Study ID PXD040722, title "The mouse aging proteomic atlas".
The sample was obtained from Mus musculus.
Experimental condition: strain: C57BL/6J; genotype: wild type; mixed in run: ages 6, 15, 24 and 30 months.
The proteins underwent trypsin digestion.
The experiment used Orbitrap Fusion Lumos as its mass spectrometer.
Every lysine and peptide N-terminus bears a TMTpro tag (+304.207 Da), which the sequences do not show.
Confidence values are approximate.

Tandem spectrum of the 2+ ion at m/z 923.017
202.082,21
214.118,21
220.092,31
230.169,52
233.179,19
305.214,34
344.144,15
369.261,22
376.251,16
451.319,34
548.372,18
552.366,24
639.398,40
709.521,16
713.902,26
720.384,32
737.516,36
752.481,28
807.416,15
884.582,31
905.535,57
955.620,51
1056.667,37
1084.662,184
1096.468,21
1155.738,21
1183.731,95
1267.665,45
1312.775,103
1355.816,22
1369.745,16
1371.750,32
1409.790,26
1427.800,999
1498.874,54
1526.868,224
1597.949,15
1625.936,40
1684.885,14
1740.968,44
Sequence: KFAEVEDVVNS
Estimated confidence: near certain, 99%
PTMs: only the fixed ones; Formula: C70[13C]14H135N15[15N]4O26; Calculated mass: 1844.0177 Da; Matched intensity: 78%; Bonds covered: 9 of 10; Neutral mass: 1844.019 Da; Specificity: one end was not made by the enzyme
Identified fragments: {"1427.800": "b7", "1526.868": "b8", "1084.662": "b4", "1312.775": "b6", "1183.731": "b5", "1498.874": "a8", "955.620": "b3", "1625.936": "b9", "1056.667": "a4", "737.516": "b1", "305.214": "intact tag", "220.092": "y2", "884.582": "b2", "1409.790": "b7-18", "214.118": "int(VN)", "1155.738": "a5", "202.082": "y2-18", "709.521": "a1", "1597.949": "a9", "344.144": "int(VED)"}